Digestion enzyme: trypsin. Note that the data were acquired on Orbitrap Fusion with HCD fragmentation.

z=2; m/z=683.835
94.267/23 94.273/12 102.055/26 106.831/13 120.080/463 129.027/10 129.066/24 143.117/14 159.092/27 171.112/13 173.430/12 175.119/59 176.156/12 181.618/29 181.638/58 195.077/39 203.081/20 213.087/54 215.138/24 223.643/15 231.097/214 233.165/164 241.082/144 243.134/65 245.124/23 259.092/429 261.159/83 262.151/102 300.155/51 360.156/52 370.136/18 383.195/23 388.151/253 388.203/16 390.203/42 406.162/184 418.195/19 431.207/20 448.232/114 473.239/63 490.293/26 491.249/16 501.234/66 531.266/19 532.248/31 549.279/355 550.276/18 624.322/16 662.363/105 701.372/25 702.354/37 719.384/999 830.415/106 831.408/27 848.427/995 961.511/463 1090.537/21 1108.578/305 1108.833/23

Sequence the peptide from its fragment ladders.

In neutral form, the 2+ precursor at m/z 683.835 has a mass of 1365.655 Da.

y series, read from the C-terminus, beginning at water plus a proton (19.018):
y1 175.119: +156.101 = R
y2 262.151: +87.032 = S
y3 448.232: +186.081 = W
y4 549.279: +101.047 = T
y5 662.363: +113.084 = L/I
y6 719.384: +57.021 = G
y7 848.427: +129.043 = E
y8 961.511: +113.084 = L/I
y9 1108.578: +147.067 = F
Remainder from the last y ion to MH+: 258.08 = perhaps E + E

The b-ion series, read from the N-terminus, with a start of 1.007 (one proton):
b2 259.092: +258.085 = perhaps E + E
b3 406.162: +147.070 = F

Result: [258.085]FLEGLTWSR, incomplete where a mass is shown. Any L could be I.

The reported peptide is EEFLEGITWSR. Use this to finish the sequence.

EE accounts for the 258.085 gap (calc. 258.085).
Total: 1365.656 Da calculated, 1365.655 Da from the precursor.

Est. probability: 99%
Annotation: a1+ 102.055, immonium F 120.080, internal GI-CO 143.117, immonium W 159.092, internal GI 171.112, y1+ 175.119, internal IT 215.138, a2+ 231.097, internal FL-CO 233.165, b2-H2O+ 241.082, internal LE 243.134, y2-NH3+ 245.124, b2+ 259.092, internal FL 261.159, y2+ 262.151, internal LEG 300.155, b3-H2O+ 388.151, internal EFL 390.203, b3+ 406.162, y3-NH3+ 431.207, y3+ 448.232, b4-H2O+ 501.234, y4-H2O+ 531.266, y4-NH3+ 532.248, y4+ 549.279, y5+ 662.363, y6-H2O+ 701.372, y6-NH3+ 702.354, y6+ 719.384, y7-H2O+ 830.415, y7-NH3+ 831.408, y7+ 848.427, y8+ 961.511, y9+ 1108.578